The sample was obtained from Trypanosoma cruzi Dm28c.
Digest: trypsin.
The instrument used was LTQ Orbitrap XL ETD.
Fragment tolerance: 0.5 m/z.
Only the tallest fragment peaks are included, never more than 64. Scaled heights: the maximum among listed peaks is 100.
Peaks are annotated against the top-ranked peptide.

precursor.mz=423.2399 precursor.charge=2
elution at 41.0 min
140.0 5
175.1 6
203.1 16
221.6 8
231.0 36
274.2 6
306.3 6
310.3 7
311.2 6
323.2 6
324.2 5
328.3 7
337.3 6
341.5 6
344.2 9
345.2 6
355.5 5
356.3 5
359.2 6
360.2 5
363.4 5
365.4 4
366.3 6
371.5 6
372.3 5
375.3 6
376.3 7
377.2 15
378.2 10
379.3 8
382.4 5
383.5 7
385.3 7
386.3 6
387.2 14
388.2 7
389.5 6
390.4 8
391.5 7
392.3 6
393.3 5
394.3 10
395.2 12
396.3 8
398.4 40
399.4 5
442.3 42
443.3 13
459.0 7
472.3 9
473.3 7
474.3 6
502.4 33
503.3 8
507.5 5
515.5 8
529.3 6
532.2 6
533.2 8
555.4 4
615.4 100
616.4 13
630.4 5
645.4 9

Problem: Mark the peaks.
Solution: [(175.1, "y1"), (203.1, "a2"), (231.0, "b2"), (274.2, "y2"), (344.2, "b3"), (387.2, "y3"), (502.4, "y4"), (503.3, "y4 iso1"), (615.4, "y5"), (616.4, "y5 iso1")]

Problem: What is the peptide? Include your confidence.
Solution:
#1 TELDIVR - 0.99

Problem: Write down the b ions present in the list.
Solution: b2 and b3.